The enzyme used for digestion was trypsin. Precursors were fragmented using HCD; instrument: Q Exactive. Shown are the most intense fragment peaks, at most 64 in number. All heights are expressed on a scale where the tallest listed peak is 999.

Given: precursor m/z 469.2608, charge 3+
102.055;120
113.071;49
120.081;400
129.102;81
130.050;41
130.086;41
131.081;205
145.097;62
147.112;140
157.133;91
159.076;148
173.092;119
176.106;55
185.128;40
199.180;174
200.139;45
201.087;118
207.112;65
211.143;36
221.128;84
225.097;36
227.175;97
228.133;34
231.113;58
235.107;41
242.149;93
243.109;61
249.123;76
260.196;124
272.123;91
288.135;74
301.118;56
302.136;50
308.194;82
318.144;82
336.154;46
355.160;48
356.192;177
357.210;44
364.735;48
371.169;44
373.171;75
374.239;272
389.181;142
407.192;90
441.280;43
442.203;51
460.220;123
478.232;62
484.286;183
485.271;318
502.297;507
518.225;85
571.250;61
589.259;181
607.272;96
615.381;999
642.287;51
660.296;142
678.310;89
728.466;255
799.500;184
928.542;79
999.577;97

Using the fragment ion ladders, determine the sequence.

The precursor ion at m/z 469.2608 carries charge 3+, so its neutral mass is 1404.761 Da.

Starting from water plus a proton (19.018), the y series reads from the C-terminus:
y1 147.112: +128.094 = K
y2 260.196: +113.084 = L/I
y3 374.239: +114.043 = N
y4 502.297: +128.058 = Q
y5 615.381: +113.084 = L/I
y6 728.466: +113.085 = L/I
y7 799.500: +71.034 = A
y8 928.542: +129.042 = E
y9 999.577: +71.035 = A
Subtract the last y ion from the whole peptide (MH+): 406.19 = an unassigned stretch

b ladder (N-terminus first), start = proton (1.007):
b2 159.076: +158.069 = possibly A + S, or G + T (order not shown)
b4 407.192: +248.116 = possibly F + T (order not shown)
b5 478.232: +71.040 = A
b6 607.272: +129.040 = E
b7 678.310: +71.038 = A

These steps get as far as [gap 158.069][gap 248.116]AEALLQNLK, leaving the gaps open. Read L as L or I.

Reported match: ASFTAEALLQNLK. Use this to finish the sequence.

158.069 = AS (calculated 158.069)
248.116 = FT (calculated 248.116)
Whole peptide: calculated 1404.761 Da, measured 1404.761.

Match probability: 0.99
Fragment ions:
* 615.381 = y5
* 502.297 = y4
* 120.081 = imm(F)
* 485.271 = y4-17
* 374.239 = y3
* 728.466 = y6
* 131.081 = a2
* 799.500 = y7
* 484.286 = y4-18
* 589.259 = b6-18
* 356.192 = int(LQN)
* 199.180 = int(LL-28)
* 159.076 = b2
* 660.296 = b7-18
* 389.181 = b4-18
* 147.112 = y1
* 260.196 = y2
* 460.220 = b5-18
* 102.055 = imm(E)
* 173.092 = int(TA)
* 201.087 = int(AE)
* 227.175 = int(LL)
* 999.577 = y9
* 607.272 = b6
* 242.149 = int(LQ)
* 157.133 = int(AL-28)
* 272.123 = int(AEA)
* 407.192 = b4
* 678.310 = b7
* 221.128 = int(FT-28)
* 308.194 = y5^2
* 318.144 = int(SFT-18)
* 129.102 = y1-18
* 928.542 = y8
* 249.123 = int(FT)
* 373.171 = int(TAEA)
* 288.135 = b3-18
* 207.112 = int(SF-28)
* 145.097 = int(TA-28)
* 478.232 = b5
* 243.109 = int(QN)
* 231.113 = int(FT-18)
* 302.136 = int(TAE)
* 364.735 = y6^2
* 336.154 = int(SFT)
* 200.139 = int(NL-28)
* 357.210 = y3-17
* 130.086 = y1-17
* 235.107 = int(SF)
* 185.128 = int(AL)
* 228.133 = int(NL)